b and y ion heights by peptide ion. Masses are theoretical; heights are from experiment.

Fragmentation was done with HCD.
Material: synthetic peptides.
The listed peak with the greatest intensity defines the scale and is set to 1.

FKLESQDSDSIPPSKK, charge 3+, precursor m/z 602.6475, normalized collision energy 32
147.113 0.027 <y1>
230.150 0.004 <y4(2+)>
275.208 0.013 <y2>
276.171 0.076 <b2>
278.676 0.255 <y5(2+)>
335.218 0.005 <y6(2+)>
362.240 0.025 <y3>
389.255 0.028 <b3>
424.711 0.021 <b7(2+)>
459.293 0.149 <y4>
468.227 0.009 <b8(2+)>
479.764 0.009 <y9(2+)>
518.297 0.043 <b4>
525.741 0.029 <b9(2+)>
537.277 0.009 <y10(2+)>
556.345 1.000 <y5>
569.257 0.040 <b10(2+)>
601.307 0.004 <y11(2+)>
605.329 0.013 <b5>
644.823 0.031 <y12(2+)>
669.429 0.039 <y6>
709.344 0.021 <y13(2+)>
733.388 0.019 <b6>
756.461 0.046 <y7>
765.886 0.083 <y14(2+)>
829.933 0.012 <y15(2+)>
830.415 0.016 <b15(2+)>
848.415 0.036 <b7>
871.488 0.036 <y8>
935.447 0.010 <b8>
958.520 0.024 <y9>
1050.474 0.043 <b9>
1073.547 0.029 <y10>
1137.506 0.134 <b10>
1250.590 0.035 <b11>
1288.638 0.006 <y12>

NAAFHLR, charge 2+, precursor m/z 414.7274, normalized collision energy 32
175.119 0.363 <y1>
186.087 0.413 <b2>
257.124 0.175 <b3>
286.669 0.215 <y4(2+)>
288.203 0.216 <y2>
322.187 0.268 <y5(2+)>
357.706 0.193 <y6(2+)>
425.262 0.451 <y3>
572.330 0.818 <y4>
643.367 1.000 <y5>
714.405 0.193 <y6>

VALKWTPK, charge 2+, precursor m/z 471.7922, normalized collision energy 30
147.113 0.152 <y1>
171.113 0.684 <b2>
244.166 0.795 <y2>
284.197 0.073 <b3>
330.197 0.188 <y5(2+)>
345.213 0.275 <y3>
386.739 0.511 <y6(2+)>
412.292 0.048 <b4>
422.258 1.000 <y7(2+)>
531.293 0.484 <y4>
598.371 0.072 <b5>
659.388 0.648 <y5>
699.419 0.246 <b6>
772.472 0.892 <y6>
796.472 0.015 <b7>
843.509 0.496 <y7>

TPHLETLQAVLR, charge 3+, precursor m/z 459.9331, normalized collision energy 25
175.119 0.091 <y1>
194.139 0.025 <y3(2+)>
199.108 0.013 <b2>
225.129 0.004 <b4(2+)>
229.658 0.026 <y4(2+)>
288.203 0.192 <y2>
289.650 0.013 <b5(2+)>
293.687 0.075 <y5(2+)>
336.167 0.015 <b3>
340.174 0.066 <b6(2+)>
350.229 0.026 <y6(2+)>
387.271 0.317 <y3>
396.716 0.078 <b7(2+)>
400.753 0.004 <y7(2+)>
449.251 0.036 <b4>
458.309 1.000 <y4>
460.745 0.067 <b8(2+)>
496.264 0.019 <b9(2+)>
578.293 0.111 <b5>
586.367 0.783 <y5>
590.346 0.015 <y10(2+)>
602.340 0.005 <b11(2+)>
638.872 0.006 <y11(2+)>
679.341 0.488 <b6>
699.451 0.020 <y6>
792.425 0.182 <b7>
800.499 0.004 <y7>
920.484 0.054 <b8>
991.521 0.028 <b9>

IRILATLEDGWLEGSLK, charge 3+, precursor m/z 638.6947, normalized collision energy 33
147.113 0.117 <y1>
260.197 0.109 <y2>
270.192 0.046 <b2>
323.692 0.012 <y6(2+)>
334.726 0.048 <b6(2+)>
347.229 0.099 <y3>
383.277 0.040 <b3>
391.268 0.016 <b7(2+)>
404.250 0.477 <y4>
416.732 0.019 <y7(2+)>
496.361 0.167 <b4>
513.303 0.013 <b9(2+)>
533.293 0.621 <y5>
567.398 0.363 <b5>
634.854 0.053 <b11(2+)>
646.377 1.000 <y6>
668.445 0.934 <b6>
781.529 0.582 <b7>
832.456 0.220 <y7>
889.478 0.424 <y8>
910.572 0.211 <b8>
1004.505 0.438 <y9>
1025.599 0.180 <b9>
1082.620 0.372 <b10>
1133.547 0.202 <y10>
1246.631 0.013 <y11>
1268.700 0.095 <b11>

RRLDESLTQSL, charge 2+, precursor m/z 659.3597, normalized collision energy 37
132.102 0.476 <y1>
219.134 0.606 <y2>
313.210 0.207 <b2>
335.685 0.380 <b5(2+)>
379.201 0.589 <b6(2+)>
426.294 0.074 <b3>
435.743 0.404 <b7(2+)>
448.240 0.068 <y4>
486.267 0.504 <b8(2+)>
541.320 1.000 <b4>
550.296 0.995 <b9(2+)>
593.812 0.926 <b10(2+)>
757.395 0.092 <b6>
870.479 0.193 <b7>
971.527 0.066 <b8>
1099.585 0.085 <b9>

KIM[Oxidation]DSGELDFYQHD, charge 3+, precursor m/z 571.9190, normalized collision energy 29
134.045 0.227 <y1>
242.186 0.043 <b2>
271.104 0.628 <y2>
281.616 0.034 <y4(2+)>
355.151 0.145 <y5(2+)>
389.176 0.060 <b7(2+)>
389.222 0.087 <b3>
399.162 0.189 <y3>
412.664 0.024 <y6(2+)>
504.249 0.070 <b4>
562.226 0.516 <y4>
591.281 0.056 <b5>
648.302 0.194 <b6>
709.294 0.482 <y5>
777.345 1.000 <b7>
824.321 0.508 <y6>
890.429 0.122 <b8>
937.405 0.067 <y7>
1005.456 0.270 <b9>

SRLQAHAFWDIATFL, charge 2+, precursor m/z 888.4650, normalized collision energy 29
132.102 0.009 <y1>
279.170 0.102 <y2>
357.224 0.007 <b3>
380.218 0.023 <y3>
382.712 0.034 <b7(2+)>
451.255 0.015 <y4>
456.246 0.077 <b8(2+)>
485.283 0.021 <b4>
549.286 0.071 <b9(2+)>
556.320 0.037 <b5>
564.339 0.006 <y5>
606.799 1.000 <b10(2+)>
663.341 0.383 <b11(2+)>
693.379 0.085 <b6>
698.860 0.410 <b12(2+)>
749.383 0.185 <b13(2+)>
764.416 0.093 <b7>
822.918 0.058 <b14(2+)>
911.485 0.102 <b8>
1097.564 0.047 <b9>
1212.591 0.125 <b10>
1220.610 0.009 <y10>
1325.675 0.059 <b11>
1396.712 0.086 <b12>
1497.760 0.028 <b13>